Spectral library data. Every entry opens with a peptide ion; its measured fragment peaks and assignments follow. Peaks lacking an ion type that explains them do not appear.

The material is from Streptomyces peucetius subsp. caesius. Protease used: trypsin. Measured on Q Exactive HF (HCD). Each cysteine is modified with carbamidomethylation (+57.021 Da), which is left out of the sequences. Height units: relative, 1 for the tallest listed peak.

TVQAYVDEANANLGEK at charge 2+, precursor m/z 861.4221
129.102|0.225 y1-H2O / 130.087|0.067 y1-NH3 / 136.076|0.385 Imm-Y
147.113|0.120 y1 / 172.108|0.213 internal QA-CO / 173.129|1.000 a2
200.103|0.497 internal QA / 201.123|0.433 b2 / 228.134|0.190 internal VQ
235.108|0.086 internal AY / 235.145|0.202 internal YV-CO / 263.139|0.078 internal YV
299.172|0.127 internal VQA / 311.172|0.104 b3-H2O / 315.167|0.117 y3-H2O
329.182|0.724 b3 / 333.177|0.352 y3 / 363.166|0.314 internal QAY
382.211|0.165 b4-H2O / 400.219|0.435 b4 / 446.261|0.227 y4
543.282|0.074 y5-NH3 / 545.271|0.129 b5-H2O / 560.308|0.290 y5
563.281|0.115 b5 / 631.342|0.234 y6 / 745.383|0.319 y7
752.357|0.189 y14-H2O²⁺ / 816.421|0.411 y8 / 927.450|0.076 y9-H2O
945.464|0.402 y9 / 1060.491|0.976 y10 / 1159.559|0.722 y11
1322.624|0.519 y12 / 1393.661|0.380 y13
Posterior probability: 0.99

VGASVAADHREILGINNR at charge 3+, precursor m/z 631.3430
157.097|0.301 b2 / 159.077|0.050 internal AS / 171.113|0.054 internal VA
175.119|0.156 y1 / 198.087|0.055 internal GAS-H2O / 216.097|0.076 internal GAS
228.134|0.094 b3 / 297.154|0.105 b4-H2O / 315.165|0.067 b4
573.309|0.099 y5 / 602.830|0.055 y10-NH3²⁺ / 603.328|0.069 y10-NH3²⁺ M+1
611.345|1.000 y10²⁺ / 686.395|0.105 y6 / 704.372|0.167 y12²⁺
731.383|0.069 y13-NH3²⁺ / 739.894|0.444 y13²⁺ / 789.424|0.145 y14²⁺
799.475|0.058 y7 / 832.943|0.159 y15²⁺ / 868.461|0.099 y16²⁺
896.972|0.295 y17²⁺
Posterior probability: 0.99

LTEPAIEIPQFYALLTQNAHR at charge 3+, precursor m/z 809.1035
169.098|0.666 internal PA / 175.119|0.337 y1 / 185.129|0.181 internal AI
187.144|0.185 a2 / 197.129|0.964 b2-H2O / 199.108|0.132 internal EP-CO
215.139|0.291 b2 / 226.119|0.511 internal PQ / 227.101|0.193 internal EP
243.133|0.227 internal IE / 282.182|0.372 internal PAI / 298.141|0.078 internal EPA
312.178|0.098 y2 / 314.170|0.155 internal AIE / 326.171|0.292 b3-H2O
373.188|0.257 internal PQF / 411.225|0.917 y7-H2O²⁺ / 497.254|0.166 y4
524.311|0.354 internal PAIEI / 536.250|0.107 internal PQFY / 625.319|0.207 y5
720.372|0.131 internal PQFYAL / 726.365|0.657 y6 / 771.400|0.112 y13-NH3²⁺
779.912|0.747 y13²⁺ / 839.447|0.472 y7 / 952.536|0.403 y8
1023.569|0.473 y9 / 1186.638|0.333 y10 / 1333.711|0.328 y11
1541.779|0.080 y13-NH3 / 1558.817|1.000 y13
Posterior probability: 0.99

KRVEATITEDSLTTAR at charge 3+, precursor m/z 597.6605
175.119|1.000 y1 / 448.254|0.590 y4 / 561.340|0.188 y5
648.367|0.494 y6 / 667.386|0.363 b6-H2O / 685.401|0.283 b6
763.394|0.676 y7 / 798.484|0.281 b7 / 892.441|0.386 y8
993.489|0.438 y9
Posterior probability: 0.99